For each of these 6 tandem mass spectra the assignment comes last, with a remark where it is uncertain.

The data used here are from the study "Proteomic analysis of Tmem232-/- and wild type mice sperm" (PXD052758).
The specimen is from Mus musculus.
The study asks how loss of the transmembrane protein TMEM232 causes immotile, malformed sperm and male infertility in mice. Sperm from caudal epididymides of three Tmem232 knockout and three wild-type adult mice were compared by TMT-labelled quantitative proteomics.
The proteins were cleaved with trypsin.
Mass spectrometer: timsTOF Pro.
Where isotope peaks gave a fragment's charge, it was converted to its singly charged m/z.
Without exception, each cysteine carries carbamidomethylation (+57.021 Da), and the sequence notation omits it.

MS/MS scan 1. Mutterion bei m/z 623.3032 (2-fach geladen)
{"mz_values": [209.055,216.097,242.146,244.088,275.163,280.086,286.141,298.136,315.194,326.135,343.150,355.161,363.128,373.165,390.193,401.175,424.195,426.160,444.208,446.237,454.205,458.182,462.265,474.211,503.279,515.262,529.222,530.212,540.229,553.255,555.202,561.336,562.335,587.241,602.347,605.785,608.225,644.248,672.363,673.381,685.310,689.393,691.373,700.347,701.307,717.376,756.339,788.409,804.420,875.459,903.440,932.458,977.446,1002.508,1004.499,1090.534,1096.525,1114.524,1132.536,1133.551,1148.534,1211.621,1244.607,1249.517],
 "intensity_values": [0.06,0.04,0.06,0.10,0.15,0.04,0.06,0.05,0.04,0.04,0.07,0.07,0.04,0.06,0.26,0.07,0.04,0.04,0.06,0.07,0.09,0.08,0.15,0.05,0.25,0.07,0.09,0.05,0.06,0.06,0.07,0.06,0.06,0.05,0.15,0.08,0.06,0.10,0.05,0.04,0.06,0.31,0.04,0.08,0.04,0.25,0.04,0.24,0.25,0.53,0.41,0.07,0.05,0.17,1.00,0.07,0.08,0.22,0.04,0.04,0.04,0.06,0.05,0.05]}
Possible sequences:
- NEVDADVIN[+0.9840]AGK | high
Marked peaks: 216.097 a2; 244.088 b2; 326.135 b3-NH3; 373.165 y4-NH3; 390.193 y4; 458.182 b4; 503.279 y5; 529.222 b5; 602.347 y6; 644.248 b6; 700.347 y7-NH3; 717.376 y7; 788.409 y8; 903.440 y9; 1002.508 y10; 1114.524 y11-NH3

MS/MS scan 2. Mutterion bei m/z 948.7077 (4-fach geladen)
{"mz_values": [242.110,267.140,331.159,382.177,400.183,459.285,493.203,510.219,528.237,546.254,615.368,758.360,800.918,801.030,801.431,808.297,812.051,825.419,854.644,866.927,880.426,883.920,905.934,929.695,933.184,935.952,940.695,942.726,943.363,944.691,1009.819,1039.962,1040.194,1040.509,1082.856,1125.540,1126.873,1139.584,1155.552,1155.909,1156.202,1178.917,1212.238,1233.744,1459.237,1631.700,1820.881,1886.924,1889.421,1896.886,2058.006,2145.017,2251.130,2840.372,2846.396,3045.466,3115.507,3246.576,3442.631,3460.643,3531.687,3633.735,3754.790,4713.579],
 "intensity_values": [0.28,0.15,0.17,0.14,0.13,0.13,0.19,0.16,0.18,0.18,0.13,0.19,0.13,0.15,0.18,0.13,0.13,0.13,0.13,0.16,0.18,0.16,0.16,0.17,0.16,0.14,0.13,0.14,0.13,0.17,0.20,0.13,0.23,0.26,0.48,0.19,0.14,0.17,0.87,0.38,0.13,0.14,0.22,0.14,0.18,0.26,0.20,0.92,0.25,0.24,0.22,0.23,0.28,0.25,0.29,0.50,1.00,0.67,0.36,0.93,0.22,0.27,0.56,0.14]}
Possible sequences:
- GTTASQMAQALALDKCSGNGGGDVHQGFQSLLTEVN[+0.9840]K | very low
- GTTASQMAQALALDKCSGNGGGDVHQGFQ[+0.9840]SLLTEVNK | very low
- GTTASQMAQALALDKCSGNGGGDVHQ[+0.9840]GFQSLLTEVNK | very low
- GTTASQMAQALALDKCSGN[+0.9840]GGGDVHQGFQSLLTEVNK | very low
Localization is not certain.
Marked peaks for the first candidate: 242.110 b3-H2O; 331.159 b4; 400.183 b5-H2O; 528.237 b6-H2O; 546.254 b6; 800.918 y14++; 883.920 y34++++; 1082.856 y31+++; 1125.540 y32+++; 1886.924 y18; 2058.006 y20; 2145.017 y21; 3115.507 y30; 3246.576 y31; 3633.735 y35

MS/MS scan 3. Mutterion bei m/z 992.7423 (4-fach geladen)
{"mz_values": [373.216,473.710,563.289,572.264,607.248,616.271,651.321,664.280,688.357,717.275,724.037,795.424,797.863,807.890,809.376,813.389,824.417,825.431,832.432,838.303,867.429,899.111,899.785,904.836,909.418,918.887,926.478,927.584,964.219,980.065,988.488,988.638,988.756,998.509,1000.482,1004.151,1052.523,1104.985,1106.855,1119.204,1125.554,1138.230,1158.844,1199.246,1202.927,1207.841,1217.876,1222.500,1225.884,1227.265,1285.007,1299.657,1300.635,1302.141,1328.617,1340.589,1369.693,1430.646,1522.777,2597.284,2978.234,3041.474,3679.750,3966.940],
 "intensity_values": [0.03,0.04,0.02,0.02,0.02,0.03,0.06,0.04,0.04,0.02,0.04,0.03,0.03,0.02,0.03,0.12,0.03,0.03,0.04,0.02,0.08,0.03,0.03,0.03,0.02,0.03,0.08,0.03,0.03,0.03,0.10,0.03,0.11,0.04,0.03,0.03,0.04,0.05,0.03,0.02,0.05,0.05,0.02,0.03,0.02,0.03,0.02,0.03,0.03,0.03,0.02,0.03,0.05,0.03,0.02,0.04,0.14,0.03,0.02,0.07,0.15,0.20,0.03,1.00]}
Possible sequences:
- IYTLSSNKPQRPGFSHEN[+0.9840]IQGGGEPFQALYNYTPR | very low
- IYTLSSNKPQRPGFSHENIQ[+0.9840]GGGEPFQALYNYTPR | very low
- IYTLSSNKPQRPGFSHENIQGGGEPFQALYNYTPR as its M+1 isotope | very low
Marked peaks for the first candidate: 373.216 y3; 563.289 y9++; 795.424 b14++; 813.389 y6; 926.478 y7; 988.488 p-NH3++++; 1052.523 b29+++; 1125.554 y9; 1199.246 b32+++; 1369.693 y11; 3679.750 b33-NH3

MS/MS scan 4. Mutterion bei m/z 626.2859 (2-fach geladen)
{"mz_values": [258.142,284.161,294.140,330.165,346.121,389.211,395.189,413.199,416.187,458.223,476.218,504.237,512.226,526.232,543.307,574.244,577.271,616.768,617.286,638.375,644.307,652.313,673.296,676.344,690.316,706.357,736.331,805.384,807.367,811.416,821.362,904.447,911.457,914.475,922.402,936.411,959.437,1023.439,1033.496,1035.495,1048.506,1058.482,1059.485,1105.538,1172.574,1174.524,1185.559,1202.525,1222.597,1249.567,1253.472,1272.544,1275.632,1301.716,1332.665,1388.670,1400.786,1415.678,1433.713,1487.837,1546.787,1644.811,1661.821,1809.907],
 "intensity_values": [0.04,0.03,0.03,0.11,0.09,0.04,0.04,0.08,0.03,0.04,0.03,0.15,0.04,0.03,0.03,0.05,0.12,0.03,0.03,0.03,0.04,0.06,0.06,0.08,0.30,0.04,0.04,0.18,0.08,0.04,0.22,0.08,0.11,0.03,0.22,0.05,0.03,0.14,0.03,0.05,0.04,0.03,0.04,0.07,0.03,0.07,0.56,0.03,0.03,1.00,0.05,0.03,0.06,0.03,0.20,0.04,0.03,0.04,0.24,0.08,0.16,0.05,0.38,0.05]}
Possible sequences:
- ESLTMWN[+0.9840]NQK | high
Marked peaks: 258.142 y2-NH3; 330.165 b3; 389.211 y3; 413.199 b4-H2O; 504.237 y4; 617.286 p-H2O++; 673.296 y5-NH3; 690.316 y5; 821.362 y6; 922.402 y7; 1035.495 y8

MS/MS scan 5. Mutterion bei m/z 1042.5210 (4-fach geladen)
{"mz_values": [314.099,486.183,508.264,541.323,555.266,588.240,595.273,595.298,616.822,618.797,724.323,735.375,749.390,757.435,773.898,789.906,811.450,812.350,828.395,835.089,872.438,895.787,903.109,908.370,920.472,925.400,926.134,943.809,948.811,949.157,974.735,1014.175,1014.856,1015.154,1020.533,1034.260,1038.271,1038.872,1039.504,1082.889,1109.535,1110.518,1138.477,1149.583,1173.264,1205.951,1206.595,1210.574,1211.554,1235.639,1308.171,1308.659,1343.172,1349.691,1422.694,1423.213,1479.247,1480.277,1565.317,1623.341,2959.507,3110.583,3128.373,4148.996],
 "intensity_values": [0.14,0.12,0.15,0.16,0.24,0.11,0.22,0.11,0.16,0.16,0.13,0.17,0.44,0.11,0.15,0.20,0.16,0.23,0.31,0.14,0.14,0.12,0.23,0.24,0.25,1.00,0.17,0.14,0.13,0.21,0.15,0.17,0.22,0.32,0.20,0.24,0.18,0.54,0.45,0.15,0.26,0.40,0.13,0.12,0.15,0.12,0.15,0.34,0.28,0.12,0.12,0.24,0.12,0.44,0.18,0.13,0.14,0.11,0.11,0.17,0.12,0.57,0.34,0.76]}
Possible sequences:
- AALPSHVVTMLDNFPTNLHPMSQLSAAITALNSESN[+0.9840]FAR | moderate
Marked peaks: 555.266 y10++; 595.273 y5; 724.323 y6; 757.435 b8-H2O; 872.438 b24+++; 908.370 y8-NH3; 925.400 y8; 948.811 b27+++; 1038.271 p-NH3++++; 1109.535 y10; 1210.574 y11; 1235.639 b12; 1308.171 b24++; 1343.172 b25-NH3++; 1349.691 b13; 1422.694 b27++; 1479.247 b28++; 1565.317 b30++

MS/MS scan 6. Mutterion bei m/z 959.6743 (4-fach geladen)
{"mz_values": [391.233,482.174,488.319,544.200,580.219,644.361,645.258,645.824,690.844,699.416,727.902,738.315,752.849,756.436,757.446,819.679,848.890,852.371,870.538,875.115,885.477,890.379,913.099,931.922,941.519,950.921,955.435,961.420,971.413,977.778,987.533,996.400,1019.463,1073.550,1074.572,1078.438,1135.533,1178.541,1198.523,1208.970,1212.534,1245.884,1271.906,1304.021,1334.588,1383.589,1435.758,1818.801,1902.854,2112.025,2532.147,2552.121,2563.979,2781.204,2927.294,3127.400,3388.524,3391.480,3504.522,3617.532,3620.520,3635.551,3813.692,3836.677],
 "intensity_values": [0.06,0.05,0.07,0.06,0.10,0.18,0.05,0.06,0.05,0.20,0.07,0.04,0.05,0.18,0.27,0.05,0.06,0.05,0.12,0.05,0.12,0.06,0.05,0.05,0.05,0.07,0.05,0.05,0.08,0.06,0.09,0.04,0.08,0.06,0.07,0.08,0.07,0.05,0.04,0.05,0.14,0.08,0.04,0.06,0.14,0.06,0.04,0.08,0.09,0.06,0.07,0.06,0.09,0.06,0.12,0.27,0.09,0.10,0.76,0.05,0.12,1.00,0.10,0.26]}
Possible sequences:
- TVMDDFAQFLDTCCKAADKDTCFSTEGPNLVTR plus a sodium ion in place of a proton (+21.982 Da), site not determined | low
Marked peaks: 488.319 y4; 544.200 b5-H2O; 690.844 y12++; 699.416 y6; 756.436 y7; 885.477 y8; 890.379 b8-H2O; 1019.463 y26+++; 1073.550 y10; 1135.533 y20++; 1212.534 y31+++; 1334.588 y23++; 2781.204 y24; 3127.400 y27; 3504.522 y30; 3617.532 y31-H2O; 3635.551 y31